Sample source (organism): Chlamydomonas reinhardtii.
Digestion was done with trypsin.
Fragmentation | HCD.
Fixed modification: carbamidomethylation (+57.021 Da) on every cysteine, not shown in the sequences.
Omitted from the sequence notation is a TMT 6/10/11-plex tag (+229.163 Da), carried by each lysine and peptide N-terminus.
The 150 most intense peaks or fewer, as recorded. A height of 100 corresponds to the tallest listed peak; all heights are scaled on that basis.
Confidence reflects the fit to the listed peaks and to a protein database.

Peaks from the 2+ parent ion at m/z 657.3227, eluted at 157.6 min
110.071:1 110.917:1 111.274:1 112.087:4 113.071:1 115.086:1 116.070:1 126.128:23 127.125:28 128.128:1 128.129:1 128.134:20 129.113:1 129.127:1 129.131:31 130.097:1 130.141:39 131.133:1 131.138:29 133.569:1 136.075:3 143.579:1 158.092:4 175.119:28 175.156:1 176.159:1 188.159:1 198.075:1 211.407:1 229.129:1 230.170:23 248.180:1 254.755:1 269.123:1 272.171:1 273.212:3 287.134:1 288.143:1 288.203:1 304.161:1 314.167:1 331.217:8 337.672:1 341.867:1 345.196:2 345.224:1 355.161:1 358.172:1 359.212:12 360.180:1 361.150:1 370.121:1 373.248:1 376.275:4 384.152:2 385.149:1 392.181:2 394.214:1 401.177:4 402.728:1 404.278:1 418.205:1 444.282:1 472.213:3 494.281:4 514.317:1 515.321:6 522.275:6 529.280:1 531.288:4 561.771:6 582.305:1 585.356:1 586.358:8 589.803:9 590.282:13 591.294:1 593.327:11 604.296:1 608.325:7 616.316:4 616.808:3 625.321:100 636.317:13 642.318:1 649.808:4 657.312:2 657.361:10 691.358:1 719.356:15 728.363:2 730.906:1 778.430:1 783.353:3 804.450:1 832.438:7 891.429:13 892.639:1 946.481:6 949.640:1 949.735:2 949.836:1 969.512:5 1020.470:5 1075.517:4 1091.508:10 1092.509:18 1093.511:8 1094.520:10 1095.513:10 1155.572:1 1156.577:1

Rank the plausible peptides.
1) EYNM[+15.9949]LNER 0.99

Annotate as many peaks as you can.
175.12 → y1 +R
304.16 → y2 +E
418.21 → y3 +N
531.29 → y4 +L
359.21 → b1 +E
522.28 → b2 +Y
636.32 → b3 +N
783.35 → b4 +M[+15.9949]
158.09 → y1-NH3
287.13 → y2-NH3
401.18 → y3-NH3
728.36 → y6-CH4SO
891.43 → y7-CH4SO
719.36 → b4-CH4SO
832.44 → b5-CH4SO
946.48 → b6-CH4SO
1075.52 → b7-CH4SO
331.22 → a1
494.28 → a2
608.33 → a3
625.32 → prec-CH4SO++
112.09 → immonium R-NH3
129.11 → immonium R
136.08 → immonium Y
230.17 → whole tag
126.13 → reporter
127.13 → reporter
128.13 → reporter
128.13 → reporter
128.13 → reporter
129.13 → reporter
129.13 → reporter
130.14 → reporter
131.13 → reporter
131.14 → reporter

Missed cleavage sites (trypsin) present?
None.

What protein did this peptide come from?
Cilia- and flagella-associated protein 58 (CFAP58, A8HUA1), residues 270 to 277.